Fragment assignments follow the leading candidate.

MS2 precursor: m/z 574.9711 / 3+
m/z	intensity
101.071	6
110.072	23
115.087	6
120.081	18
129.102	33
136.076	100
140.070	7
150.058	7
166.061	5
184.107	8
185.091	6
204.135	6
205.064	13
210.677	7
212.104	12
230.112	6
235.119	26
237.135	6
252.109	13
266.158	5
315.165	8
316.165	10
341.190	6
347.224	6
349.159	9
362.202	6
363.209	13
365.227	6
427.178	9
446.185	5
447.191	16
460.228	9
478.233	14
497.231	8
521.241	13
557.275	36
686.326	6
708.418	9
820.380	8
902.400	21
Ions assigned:
341.19,y3
686.33,y6
902.40,y8
266.16,b2
365.23,b3
708.42,b6
129.10,y1-H2O
110.07,immonium H
120.08,immonium F
Peptide: KHVPVFISEDMVGHK
Estimated confidence: highly likely
Formula: C78H123N21O21S
Monoisotopic mass: 1721.8923 Da
Precursor mass error: -0.5 ppm
Explained intensity: 24%
Backbone bonds with an ion: 6 of 14
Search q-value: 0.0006
Protein: Small ribosomal subunit protein uS19 (rpsS, P21476)
Species: Bacillus subtilis
Stretches of unproven order: K1-H2, P4-F6, S8-E9, D10-V12, G13-K15

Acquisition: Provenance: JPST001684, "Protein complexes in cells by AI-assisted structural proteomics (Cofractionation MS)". Species sampled: Bacillus subtilis subsp. subtilis str. 168. The proteins had been digested by trypsin. Data acquired on Q Exactive.